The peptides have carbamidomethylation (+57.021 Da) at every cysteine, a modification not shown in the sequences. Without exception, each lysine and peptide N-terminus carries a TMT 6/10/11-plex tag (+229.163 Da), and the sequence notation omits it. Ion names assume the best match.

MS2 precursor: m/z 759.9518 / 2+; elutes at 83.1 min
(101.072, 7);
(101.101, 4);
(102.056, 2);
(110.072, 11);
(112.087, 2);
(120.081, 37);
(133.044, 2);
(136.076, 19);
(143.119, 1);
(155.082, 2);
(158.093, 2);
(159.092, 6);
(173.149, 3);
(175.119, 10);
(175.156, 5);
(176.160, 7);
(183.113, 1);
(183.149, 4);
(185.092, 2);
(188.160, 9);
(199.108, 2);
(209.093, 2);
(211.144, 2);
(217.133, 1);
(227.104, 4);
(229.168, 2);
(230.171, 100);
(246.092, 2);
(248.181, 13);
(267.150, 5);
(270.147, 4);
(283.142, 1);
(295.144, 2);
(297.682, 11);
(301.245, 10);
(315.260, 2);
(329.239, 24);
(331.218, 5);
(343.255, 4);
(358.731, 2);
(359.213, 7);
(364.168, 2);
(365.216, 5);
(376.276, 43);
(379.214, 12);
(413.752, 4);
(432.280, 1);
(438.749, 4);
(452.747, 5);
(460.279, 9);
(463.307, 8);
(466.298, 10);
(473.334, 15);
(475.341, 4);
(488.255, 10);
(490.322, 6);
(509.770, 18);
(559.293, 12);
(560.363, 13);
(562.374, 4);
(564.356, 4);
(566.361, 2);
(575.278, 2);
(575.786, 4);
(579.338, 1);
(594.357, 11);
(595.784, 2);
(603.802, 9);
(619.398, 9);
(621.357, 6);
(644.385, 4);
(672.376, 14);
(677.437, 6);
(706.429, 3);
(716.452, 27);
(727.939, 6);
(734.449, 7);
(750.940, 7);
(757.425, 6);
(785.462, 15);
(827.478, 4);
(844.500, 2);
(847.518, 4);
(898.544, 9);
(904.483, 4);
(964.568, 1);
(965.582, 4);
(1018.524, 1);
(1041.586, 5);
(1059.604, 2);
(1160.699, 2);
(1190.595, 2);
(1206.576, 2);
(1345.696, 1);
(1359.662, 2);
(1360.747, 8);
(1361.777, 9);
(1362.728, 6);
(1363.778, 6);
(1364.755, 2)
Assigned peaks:
376.276,y1 +K
490.322,y2 +N
621.357,y3 +M
734.449,y4 +L
1160.699,y8
359.213,b1 +E
488.255,b2 +E
559.293,b3 +A
672.376,b4 +L
785.462,b5 +L
898.544,b6 +L
331.218,a1
644.385,a4
750.940,prec-H2O^2
102.056,E immonium
230.171,whole tag
Proposed peptide: EEALLLMNK
ID confidence: almost certain, 99%
Other candidates: none
Mods: only the fixed ones
Backbone bonds with an ion: 8 of 8
Species: Felis catus
Precursor neutral mass: 1517.889 Da
Order not fixed by the main ion series: none
Likely interfering peptide: VHQYFNMGLIQPGSVK [z=3] - b2 466.298, y2 475.341, y3 562.374, b3 594.357, y4 619.398, y5 716.452, b4 757.425, b5 904.483

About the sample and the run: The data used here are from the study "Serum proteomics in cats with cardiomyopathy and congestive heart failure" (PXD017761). Organism: Felis catus. The study looks for serum protein biomarkers of feline primary cardiomyopathy with congestive heart failure. Serum from cats with cardiomyopathy and congestive heart failure, cats with asymptomatic cardiomyopathy and healthy cats was compared by TMT-based quantitative proteomics. Each run is a TMT sixplex pool of five samples plus a pooled internal standard. The sample: material: serum. Protease: trypsin. The experiment used Q Exactive as its mass spectrometer.